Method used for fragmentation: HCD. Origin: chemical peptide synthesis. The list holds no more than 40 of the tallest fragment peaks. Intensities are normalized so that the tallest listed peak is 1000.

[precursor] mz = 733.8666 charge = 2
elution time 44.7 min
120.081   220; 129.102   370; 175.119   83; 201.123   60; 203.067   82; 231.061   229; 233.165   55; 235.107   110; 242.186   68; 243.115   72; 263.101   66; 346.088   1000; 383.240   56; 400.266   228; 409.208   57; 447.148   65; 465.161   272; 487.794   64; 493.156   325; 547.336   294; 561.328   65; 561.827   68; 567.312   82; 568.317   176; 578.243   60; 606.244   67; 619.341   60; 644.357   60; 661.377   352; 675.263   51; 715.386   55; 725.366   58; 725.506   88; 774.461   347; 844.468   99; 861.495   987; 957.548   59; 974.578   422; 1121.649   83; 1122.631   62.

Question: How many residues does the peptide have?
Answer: Residue count: 12.

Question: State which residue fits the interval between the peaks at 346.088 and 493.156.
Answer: With a residue mass of 147.068, phenylalanine (F) matches the gap of 147.068.

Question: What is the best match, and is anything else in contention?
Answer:
#1 DDDFLSLNFPRK	very strong, 99%

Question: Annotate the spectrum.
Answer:
| m/z | ion |
|---|---|
| 400.266 | y3 |
| 547.336 | y4 |
| 661.377 | y5 |
| 774.461 | y6 |
| 861.495 | y7 |
| 974.578 | y8 |
| 487.794 | y8^2+ |
| 1121.649 | y9 |
| 561.328 | y9^2+ |
| 231.061 | b2 |
| 346.088 | b3 |
| 493.156 | b4 |
| 606.244 | b5 |
| 129.102 | y1-H2O |
| 383.240 | y3-NH3 |
| 644.357 | y5-NH3 |
| 844.468 | y7-NH3 |
| 957.548 | y8-NH3 |
| 675.263 | b6-H2O |
| 203.067 | a2 |
| 465.161 | a4 |
| 578.243 | a5 |
| 201.123 | internal LS |
| 235.107 | internal DF-CO |
| 263.101 | internal DF |
| 120.081 | imm(F) |
| 561.827 | y9^2+ 13C |

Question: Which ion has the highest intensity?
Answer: m/z 346.088 is due to b3, that is, the first 3 residues (DDD), charge 1+.

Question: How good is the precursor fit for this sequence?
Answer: The deviation from the calculated m/z of 733.8673 is -1.0 ppm.

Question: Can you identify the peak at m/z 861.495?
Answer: What appears at m/z 861.495 is y7, namely the last 7 residues (SLNFPRK), charge 1+.

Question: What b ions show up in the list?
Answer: b2, b3, b4 and b5.